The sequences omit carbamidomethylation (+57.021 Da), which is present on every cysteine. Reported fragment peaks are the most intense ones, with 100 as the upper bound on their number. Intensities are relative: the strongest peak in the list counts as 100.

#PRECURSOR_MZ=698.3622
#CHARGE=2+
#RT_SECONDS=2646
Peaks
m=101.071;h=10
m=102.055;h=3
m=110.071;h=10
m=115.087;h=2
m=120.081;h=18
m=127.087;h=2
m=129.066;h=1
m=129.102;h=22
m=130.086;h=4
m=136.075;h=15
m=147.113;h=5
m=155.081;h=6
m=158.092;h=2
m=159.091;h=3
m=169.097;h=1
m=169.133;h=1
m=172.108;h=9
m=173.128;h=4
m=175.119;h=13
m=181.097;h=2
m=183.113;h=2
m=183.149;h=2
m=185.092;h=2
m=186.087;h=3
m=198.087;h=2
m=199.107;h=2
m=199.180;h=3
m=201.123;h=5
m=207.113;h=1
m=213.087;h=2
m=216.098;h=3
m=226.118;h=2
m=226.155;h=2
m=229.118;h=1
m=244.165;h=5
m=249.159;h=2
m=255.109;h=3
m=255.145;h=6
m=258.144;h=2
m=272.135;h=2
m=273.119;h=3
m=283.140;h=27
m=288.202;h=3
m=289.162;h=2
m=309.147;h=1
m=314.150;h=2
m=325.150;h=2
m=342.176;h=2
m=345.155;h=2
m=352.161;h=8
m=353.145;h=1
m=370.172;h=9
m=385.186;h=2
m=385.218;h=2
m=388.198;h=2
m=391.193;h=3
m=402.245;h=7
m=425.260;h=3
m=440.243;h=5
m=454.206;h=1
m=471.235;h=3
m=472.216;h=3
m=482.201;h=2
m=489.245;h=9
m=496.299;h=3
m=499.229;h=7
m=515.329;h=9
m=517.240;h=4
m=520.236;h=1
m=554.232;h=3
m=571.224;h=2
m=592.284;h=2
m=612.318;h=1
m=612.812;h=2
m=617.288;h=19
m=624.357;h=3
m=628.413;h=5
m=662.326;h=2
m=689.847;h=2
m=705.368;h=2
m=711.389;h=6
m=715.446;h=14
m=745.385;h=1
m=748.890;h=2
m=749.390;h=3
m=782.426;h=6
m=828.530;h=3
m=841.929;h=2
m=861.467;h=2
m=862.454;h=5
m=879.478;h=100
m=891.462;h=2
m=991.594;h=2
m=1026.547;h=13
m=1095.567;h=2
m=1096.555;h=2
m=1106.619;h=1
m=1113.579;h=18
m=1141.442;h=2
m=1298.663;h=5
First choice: PGQSFPASQAHLR (confident)
Theoretical neutral mass: 1394.7055 Da | Intensity explained: 61% | Bond coverage: 12 of 12 | Species: Bos taurus | Neutral mass: 1394.710 Da | Residues whose order the peaks leave open: none
Peak assignments:
175.12	y1 +R
288.20	y2 +L
425.26	y3 +H
496.30	y4 +A
624.36	y5 +Q
711.39	y6 +S
782.43	y7 +A
879.48	y8 +P
440.24	y8 2+
1026.55	y9 +F
1113.58	y10 +S
1298.66	y12 +GQ
155.08	b2 +PG
283.14	b3 +Q
370.17	b4 +S
517.24	b5 +F
158.09	y1-NH3
861.47	y8-H2O
862.45	y8-NH3
1095.57	y10-H2O
1096.56	y10-NH3
612.32	y11-H2O 2+
612.81	y11-NH3 2+
352.16	b4-H2O
353.15	b4-NH3
499.23	b5-H2O
127.09	a2
255.15	a3
342.18	a4
489.25	a5
689.85	precursor-NH3 2+
169.10	PA internal
186.09	GQ internal
198.09	QS-H2O internal
216.10	QS internal
255.11	GQS-H2O internal
273.12	GQS internal
592.28	PASQAH internal
101.07	Imm-Q
110.07	Imm-H
120.08	Imm-F

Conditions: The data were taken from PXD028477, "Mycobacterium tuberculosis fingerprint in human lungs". The study covers Homo sapiens and Mycobacterium tuberculosis H37Rv. Proof-of-concept study testing whether pulmonary tuberculosis can be diagnosed from exhaled breath condensate (EBC) by detecting Mycobacterium tuberculosis lipids, lipoarabinomannan and proteins. Label-free proteomics compared individual EBCs from smear-positive adult TB patients and culture- or smear-positive children with healthy adults, healthy children and adults with bacterial pneumonia, and followed some children during anti-TB treatment. Sample conditions: material: exhaled breath condensate; extract: total protein, trypsin digest. The digesting enzyme was trypsin. The data come from Q Exactive HF-X.